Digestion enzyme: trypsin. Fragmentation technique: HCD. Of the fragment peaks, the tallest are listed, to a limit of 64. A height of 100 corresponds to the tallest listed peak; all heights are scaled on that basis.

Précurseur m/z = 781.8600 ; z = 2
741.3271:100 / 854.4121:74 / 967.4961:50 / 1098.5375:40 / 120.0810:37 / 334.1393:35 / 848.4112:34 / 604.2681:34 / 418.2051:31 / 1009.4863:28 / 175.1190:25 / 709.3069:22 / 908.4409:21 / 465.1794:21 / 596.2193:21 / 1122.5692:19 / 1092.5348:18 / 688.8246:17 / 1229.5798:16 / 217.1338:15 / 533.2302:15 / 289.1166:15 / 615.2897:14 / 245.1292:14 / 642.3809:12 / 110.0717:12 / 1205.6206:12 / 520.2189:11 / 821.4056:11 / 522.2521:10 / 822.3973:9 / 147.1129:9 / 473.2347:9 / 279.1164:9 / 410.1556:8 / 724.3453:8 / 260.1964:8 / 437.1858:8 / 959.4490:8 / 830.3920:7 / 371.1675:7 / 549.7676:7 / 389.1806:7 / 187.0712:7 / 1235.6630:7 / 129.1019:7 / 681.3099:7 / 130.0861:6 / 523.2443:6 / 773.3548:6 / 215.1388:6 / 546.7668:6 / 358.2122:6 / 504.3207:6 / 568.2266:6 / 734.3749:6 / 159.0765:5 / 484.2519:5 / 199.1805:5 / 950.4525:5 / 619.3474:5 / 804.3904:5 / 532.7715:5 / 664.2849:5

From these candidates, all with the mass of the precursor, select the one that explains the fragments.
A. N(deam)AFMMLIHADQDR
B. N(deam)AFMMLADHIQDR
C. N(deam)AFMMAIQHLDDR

Answer: A (N(deam)AFMMLIHADQDR). b and y ions matched to peaks: 21 for A, 16 for B and 13 for C.

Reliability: secure
Marked peaks: 175.1190 y1+, 418.2051 y3+, 533.2302 y4+, 604.2681 y5+, 741.3271 y6+, 371.1675 y6++, 854.4121 y7+, 967.4961 y8+, 484.2519 y8++, 1098.5375 y9+, 549.7676 y9++, 1229.5798 y10+, 615.2897 y10++, 688.8246 y11++, 724.3453 y12++, 187.0712 b2+, 334.1393 b3+, 465.1794 b4+, 596.2193 b5+, 709.3069 b6+, 959.4490 b8+, 159.0765 a2+, 437.1858 a4+, 568.2266 a5+, 681.3099 a6+, 279.1164 int. FM, 410.1556 int. FMM, 523.2443 int. FMML, 110.0717 immonium H, 120.0810 immonium F